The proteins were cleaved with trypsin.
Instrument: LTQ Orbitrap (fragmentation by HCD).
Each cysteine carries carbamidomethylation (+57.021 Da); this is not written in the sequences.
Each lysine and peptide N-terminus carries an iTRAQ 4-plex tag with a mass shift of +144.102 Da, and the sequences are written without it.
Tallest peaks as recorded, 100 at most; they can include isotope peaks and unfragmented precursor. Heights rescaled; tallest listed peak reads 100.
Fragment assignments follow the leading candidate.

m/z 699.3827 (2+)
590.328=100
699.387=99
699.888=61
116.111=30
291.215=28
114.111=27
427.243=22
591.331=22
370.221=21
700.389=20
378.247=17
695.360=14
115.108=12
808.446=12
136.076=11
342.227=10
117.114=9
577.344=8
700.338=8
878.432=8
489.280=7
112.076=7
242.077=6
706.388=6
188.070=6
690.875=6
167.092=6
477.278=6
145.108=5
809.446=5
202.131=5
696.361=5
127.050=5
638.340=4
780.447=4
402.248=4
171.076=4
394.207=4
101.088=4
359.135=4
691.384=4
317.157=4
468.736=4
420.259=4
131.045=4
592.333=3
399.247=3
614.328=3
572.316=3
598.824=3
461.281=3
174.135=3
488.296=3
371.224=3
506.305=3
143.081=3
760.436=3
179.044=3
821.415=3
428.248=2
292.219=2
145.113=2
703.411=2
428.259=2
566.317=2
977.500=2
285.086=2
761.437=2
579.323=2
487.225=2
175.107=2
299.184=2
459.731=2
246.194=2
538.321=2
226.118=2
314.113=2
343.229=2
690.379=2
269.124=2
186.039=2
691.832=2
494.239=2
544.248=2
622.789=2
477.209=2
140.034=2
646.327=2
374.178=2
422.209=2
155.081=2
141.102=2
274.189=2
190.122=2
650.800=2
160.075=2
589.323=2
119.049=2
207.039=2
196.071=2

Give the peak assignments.
291.215: y1
420.259: y2
477.278: y3
590.328: y4
703.411: y5
760.436: y6
598.824: y11²⁺
202.131: b1
299.184: b2
370.221: b3
427.243: b4
638.340: b6
695.360: b7
808.446: b8
274.189: y1-NH3
402.248: y2-H2O
572.316: y4-H2O
174.135: a1
342.227: a3
399.247: a4
780.447: a8
690.379: parent-H2O²⁺
690.875: parent-NH3²⁺
699.387: parent²⁺
143.081: internal P(+15.99)G-CO
155.081: internal GP
171.076: internal P(+15.99)G
226.118: internal PAG
269.124: internal GPN
494.239: internal PAGPNG
145.108: whole tag
114.111: tag reporter
115.108: tag reporter
116.111: tag reporter
117.114: tag reporter
292.219: y1 isotope
343.229: a3 isotope
371.224: b3 isotope
428.248: b4 isotope
591.331: y4 isotope
592.333: y4 2nd isotope
696.361: b7 isotope
699.888: parent²⁺ isotope
700.389: parent²⁺ 2nd isotope
761.437: y6 isotope
809.446: b8 isotope

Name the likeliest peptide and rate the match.
GPAGPNGIP(+15.99)GEK
Probability correct: 0.90
Could also be: n/a

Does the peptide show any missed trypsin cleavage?
It has none.

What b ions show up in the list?
b1, b2, b3, b4, b6, b7 and b8.

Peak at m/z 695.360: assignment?
The peak at m/z 695.360 belongs to b7, i.e. the first 7 residues (GPAGPNG), charge 1+.